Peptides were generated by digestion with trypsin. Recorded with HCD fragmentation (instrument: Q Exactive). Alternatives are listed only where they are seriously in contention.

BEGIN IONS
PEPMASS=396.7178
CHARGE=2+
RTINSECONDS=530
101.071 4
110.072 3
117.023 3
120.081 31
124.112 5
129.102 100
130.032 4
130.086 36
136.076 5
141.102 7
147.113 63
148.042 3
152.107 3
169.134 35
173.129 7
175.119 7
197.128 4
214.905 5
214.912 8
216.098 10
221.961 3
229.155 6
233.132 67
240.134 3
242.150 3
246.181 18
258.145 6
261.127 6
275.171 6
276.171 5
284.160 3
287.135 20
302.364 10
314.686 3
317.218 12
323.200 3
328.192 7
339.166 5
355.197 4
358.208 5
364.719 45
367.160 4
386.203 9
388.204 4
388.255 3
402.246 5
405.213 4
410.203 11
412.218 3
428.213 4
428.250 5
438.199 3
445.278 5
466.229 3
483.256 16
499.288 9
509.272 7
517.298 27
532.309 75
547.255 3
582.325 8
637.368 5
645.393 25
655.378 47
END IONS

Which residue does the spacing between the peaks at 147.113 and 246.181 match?
Spacing 99.068 -> valine (V), residue mass 99.068.

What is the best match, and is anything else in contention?
M(ox)ISQAVK
Assignment confidence: near certain, 99%

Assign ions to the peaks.
imm(Q) 101.071
y1-H2O 129.102
y1-NH3 130.086
y1 147.113
b2-CH4SO 197.128
y2-NH3 229.155
a2 233.132
y2 246.181
y5-NH3++ 258.145
b2 261.127
b3-CH4SO 284.160
int SQA 287.135
y6-NH3++ 314.686
y3 317.218
y6++ 323.200
parent-CH4SO++ 364.719
int SQAV 386.203
parent-NH3++ 388.204
b4-CH4SO 412.218
y4-NH3 428.250
y4 445.278
b5-CH4SO 483.256
y5 532.309
b5 547.255
b6-CH4SO 582.325
y6 645.393

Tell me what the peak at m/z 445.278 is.
The m/z 445.278 peak is y4, meaning the last 4 residues (QAVK), charge 1+.

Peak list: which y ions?
y1, y2, y3, y4, y5 and y6.